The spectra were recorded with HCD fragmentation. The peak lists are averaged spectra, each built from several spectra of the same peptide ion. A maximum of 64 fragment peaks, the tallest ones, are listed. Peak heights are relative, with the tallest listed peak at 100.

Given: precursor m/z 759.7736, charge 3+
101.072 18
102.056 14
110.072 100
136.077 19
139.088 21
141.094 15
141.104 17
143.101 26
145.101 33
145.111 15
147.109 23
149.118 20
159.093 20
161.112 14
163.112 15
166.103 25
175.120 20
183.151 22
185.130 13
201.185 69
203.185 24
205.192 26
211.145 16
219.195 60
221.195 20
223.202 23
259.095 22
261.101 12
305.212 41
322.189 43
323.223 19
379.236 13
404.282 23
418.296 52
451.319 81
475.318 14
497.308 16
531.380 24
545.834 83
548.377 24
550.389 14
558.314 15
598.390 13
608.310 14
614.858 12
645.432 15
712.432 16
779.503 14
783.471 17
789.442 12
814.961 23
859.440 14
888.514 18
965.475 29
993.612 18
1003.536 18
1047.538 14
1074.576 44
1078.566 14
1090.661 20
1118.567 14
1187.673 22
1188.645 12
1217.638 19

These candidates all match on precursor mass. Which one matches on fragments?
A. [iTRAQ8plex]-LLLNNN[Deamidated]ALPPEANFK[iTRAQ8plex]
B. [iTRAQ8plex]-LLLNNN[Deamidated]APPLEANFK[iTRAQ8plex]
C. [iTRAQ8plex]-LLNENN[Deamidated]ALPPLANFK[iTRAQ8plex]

Select C ([iTRAQ8plex]-LLNENN[Deamidated]ALPPLANFK[iTRAQ8plex]).

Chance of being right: 0.95
Annotation:
  451.319 y1
  598.390 y2
  712.432 y3
  783.471 y4
  993.612 y6
  497.308 y6++
  1090.661 y7
  545.834 y7++
  418.296 b1
  531.380 b2
  645.432 b3
  888.514 b5
  1003.536 b6
  1074.576 b7
  1187.673 b8
  379.236 int. ALPP
  102.056 imm(E)
  305.212 tag ion